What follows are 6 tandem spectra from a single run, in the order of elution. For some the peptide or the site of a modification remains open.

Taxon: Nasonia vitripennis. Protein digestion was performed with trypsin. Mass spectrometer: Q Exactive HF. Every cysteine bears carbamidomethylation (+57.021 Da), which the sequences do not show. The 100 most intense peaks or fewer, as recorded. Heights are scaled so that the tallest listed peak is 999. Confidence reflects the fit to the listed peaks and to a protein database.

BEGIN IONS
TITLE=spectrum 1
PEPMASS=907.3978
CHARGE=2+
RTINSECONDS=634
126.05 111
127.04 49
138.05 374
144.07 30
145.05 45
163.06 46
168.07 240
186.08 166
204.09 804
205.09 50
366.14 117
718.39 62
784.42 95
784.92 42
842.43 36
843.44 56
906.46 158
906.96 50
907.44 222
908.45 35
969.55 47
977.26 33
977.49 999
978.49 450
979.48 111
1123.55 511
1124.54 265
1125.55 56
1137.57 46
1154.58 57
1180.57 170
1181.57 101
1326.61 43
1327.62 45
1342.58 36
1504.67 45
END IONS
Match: no reliable match

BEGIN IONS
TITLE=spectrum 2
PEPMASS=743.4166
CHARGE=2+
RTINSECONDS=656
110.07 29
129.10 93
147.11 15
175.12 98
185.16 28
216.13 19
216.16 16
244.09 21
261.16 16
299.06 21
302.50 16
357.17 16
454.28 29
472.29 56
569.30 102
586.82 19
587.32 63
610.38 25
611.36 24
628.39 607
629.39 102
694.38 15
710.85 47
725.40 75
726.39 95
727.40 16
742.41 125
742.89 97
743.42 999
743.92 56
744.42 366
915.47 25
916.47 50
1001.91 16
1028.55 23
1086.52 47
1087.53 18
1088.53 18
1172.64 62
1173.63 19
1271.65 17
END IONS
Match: none found

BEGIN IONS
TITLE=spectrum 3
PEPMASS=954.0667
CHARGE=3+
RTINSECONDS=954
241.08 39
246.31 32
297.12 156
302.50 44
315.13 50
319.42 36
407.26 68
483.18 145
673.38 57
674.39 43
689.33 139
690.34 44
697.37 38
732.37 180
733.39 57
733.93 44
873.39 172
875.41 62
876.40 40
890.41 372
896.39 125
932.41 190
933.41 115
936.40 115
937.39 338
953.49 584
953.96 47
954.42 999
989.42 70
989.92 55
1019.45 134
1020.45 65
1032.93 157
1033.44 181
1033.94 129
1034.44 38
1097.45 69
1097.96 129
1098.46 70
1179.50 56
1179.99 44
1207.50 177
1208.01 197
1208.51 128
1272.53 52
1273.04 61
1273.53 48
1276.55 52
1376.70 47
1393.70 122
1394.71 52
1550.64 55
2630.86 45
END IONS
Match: none found

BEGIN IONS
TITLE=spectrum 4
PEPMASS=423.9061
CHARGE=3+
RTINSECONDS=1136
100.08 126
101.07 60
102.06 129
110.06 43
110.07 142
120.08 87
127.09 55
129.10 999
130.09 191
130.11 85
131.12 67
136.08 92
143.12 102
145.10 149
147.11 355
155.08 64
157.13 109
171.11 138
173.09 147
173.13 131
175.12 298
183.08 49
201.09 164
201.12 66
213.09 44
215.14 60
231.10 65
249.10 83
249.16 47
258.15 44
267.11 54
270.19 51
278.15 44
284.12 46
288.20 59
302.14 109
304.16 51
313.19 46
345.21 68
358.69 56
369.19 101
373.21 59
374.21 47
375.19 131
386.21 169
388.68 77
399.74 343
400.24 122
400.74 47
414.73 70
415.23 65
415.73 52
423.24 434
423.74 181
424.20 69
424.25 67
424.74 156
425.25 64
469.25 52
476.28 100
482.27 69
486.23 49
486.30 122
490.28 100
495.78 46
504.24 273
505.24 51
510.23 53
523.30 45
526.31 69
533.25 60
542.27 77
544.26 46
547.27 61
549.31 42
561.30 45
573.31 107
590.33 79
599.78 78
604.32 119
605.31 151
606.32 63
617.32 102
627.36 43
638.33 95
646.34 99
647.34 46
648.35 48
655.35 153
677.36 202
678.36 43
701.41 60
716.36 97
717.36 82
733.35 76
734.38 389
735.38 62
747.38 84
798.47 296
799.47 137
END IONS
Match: no confident match

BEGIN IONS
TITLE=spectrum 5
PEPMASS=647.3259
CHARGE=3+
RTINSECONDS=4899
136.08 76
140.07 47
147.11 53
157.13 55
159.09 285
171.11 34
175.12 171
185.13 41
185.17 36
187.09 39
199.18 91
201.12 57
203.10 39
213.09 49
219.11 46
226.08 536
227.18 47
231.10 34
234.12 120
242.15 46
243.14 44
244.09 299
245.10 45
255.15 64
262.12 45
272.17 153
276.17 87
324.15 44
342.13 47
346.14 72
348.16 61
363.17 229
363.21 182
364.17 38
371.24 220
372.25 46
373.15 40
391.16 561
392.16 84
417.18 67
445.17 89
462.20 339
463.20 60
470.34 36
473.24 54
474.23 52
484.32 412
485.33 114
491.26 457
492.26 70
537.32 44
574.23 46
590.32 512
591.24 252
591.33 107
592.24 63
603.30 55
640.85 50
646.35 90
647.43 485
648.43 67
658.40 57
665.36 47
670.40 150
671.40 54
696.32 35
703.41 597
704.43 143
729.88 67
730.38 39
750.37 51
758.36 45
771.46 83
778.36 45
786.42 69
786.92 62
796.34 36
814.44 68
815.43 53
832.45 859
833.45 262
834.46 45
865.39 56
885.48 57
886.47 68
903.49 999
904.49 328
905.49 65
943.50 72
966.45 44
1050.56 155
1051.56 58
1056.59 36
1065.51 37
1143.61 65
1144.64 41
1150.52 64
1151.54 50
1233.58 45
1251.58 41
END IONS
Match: no confident match

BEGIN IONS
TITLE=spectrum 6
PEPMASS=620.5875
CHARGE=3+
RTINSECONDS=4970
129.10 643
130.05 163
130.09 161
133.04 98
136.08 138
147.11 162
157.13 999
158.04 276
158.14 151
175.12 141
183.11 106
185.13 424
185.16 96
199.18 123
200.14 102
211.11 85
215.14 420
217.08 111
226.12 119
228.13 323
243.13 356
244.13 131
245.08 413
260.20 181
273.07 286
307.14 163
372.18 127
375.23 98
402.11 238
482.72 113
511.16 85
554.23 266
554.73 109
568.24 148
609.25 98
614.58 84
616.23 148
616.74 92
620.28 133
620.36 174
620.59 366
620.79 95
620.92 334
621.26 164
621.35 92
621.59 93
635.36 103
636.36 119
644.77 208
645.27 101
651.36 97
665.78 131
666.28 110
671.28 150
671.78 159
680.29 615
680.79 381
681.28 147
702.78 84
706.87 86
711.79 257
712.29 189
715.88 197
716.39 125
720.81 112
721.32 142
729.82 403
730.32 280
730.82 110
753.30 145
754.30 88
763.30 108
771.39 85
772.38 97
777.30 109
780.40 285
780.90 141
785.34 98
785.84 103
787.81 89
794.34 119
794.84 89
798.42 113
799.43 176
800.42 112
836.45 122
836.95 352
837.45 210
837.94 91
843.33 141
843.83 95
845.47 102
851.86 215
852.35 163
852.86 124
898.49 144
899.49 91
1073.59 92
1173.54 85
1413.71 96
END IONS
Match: not identified